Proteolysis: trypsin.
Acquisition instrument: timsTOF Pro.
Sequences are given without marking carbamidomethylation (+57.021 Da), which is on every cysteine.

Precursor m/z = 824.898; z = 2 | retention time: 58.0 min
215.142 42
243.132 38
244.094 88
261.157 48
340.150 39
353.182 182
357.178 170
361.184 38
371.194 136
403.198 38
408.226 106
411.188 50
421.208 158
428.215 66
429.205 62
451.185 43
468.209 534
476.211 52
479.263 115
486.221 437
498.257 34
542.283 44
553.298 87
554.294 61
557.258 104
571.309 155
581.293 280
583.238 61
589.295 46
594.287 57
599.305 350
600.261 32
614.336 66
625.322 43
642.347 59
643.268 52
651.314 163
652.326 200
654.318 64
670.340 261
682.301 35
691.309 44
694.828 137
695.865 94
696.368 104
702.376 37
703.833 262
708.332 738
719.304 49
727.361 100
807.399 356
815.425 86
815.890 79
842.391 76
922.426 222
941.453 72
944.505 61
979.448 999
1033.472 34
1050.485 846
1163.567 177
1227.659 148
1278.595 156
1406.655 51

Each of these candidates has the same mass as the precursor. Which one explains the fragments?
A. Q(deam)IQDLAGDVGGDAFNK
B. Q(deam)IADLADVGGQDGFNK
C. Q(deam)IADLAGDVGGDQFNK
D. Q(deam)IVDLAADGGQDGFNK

Result: A, Q(deam)IQDLAGDVGGDAFNK.

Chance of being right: 99%
Peak assignments: y2 +NK (261.157), y3 +F (408.226), y4 +A (479.263), y5 +D (594.287), y6 +G (651.314), y7 +G (708.332), y8 +V (807.399), y9 +D (922.426), y10 +G (979.448), y11 +A (1050.485), y12 +L (1163.567), y13 +D (1278.595), y14 +Q (1406.655), y14^2 (703.833), b2 +Q(deam)I (243.132), b3 +Q (371.194), b4 +D (486.221), b5 +L (599.305), b6 +A (670.340), b7 +G (727.361), b8 +D (842.391), b9 +V (941.453), y7-NH3 (691.309), y11-NH3 (1033.472), y14-H2O^2 (694.828), b3-H2O (353.182), b4-H2O (468.209), b5-H2O (581.293), b6-H2O (652.326), a2 (215.142), a5 (571.309), a6 (642.347), precursor-H2O^2 (815.890), int QD (244.094), int IQD (357.178), int QDLA (428.215)